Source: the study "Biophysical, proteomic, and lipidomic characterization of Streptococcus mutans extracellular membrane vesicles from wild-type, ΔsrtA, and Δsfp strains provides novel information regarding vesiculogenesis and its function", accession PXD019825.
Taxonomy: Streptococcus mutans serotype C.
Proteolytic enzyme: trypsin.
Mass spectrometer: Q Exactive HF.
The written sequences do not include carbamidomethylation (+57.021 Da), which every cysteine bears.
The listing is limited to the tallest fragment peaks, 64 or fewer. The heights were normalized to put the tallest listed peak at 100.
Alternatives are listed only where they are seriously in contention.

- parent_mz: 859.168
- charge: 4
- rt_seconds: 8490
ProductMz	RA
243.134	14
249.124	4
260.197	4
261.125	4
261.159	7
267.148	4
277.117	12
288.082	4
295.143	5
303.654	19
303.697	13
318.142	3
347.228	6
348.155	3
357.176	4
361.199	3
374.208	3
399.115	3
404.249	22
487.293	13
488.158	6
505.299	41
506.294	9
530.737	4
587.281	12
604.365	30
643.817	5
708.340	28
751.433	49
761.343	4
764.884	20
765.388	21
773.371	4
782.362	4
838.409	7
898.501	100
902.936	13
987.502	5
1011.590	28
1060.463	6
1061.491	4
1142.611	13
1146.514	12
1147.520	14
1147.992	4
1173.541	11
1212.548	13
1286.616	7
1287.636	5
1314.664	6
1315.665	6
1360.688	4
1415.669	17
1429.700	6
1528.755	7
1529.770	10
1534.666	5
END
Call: STFKDHNTELLELFEAEDGDMIFFVTGSLK
Confidence in the match: 99%
PTMs: none
Share of listed intensity explained: 82%
Bonds covered: 18 of 29
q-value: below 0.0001
Source protein: Aspartate--tRNA(Asp/Asn) ligase (aspS1, Q8DSG3)
Precursor neutral mass: 3432.643 Da
Order taken from the database: S1-E9, A16-E17, G19-D20, L29-K30
Ion assignments:
internal-EL: 243.134
internal-TF: 249.124
y2: 260.197
internal-LF: 261.159
internal-FF-28: 267.148
internal-FE: 277.117
internal-DGD: 288.082
internal-FF: 295.143
b3-18: 318.142
y3: 347.228
internal-FEA: 348.155
y4: 404.249
y5-18: 487.293
y5: 505.299
y9^2: 506.294
b9^2: 530.737
b10^2: 587.281
y6: 604.365
b11^2: 643.817
b12^2: 708.340
y7: 751.433
b13^2: 764.884
b13^2+i: 765.388
b14^2: 838.409
y8: 898.501
b15^2: 902.936
y9: 1011.590
b9: 1060.463
y10: 1142.611
b20^2: 1146.514
b10: 1173.541
b11: 1286.616
y12: 1314.664
y12+i: 1315.665
b12: 1415.669
y13: 1429.700
b13: 1528.755
b13+i: 1529.770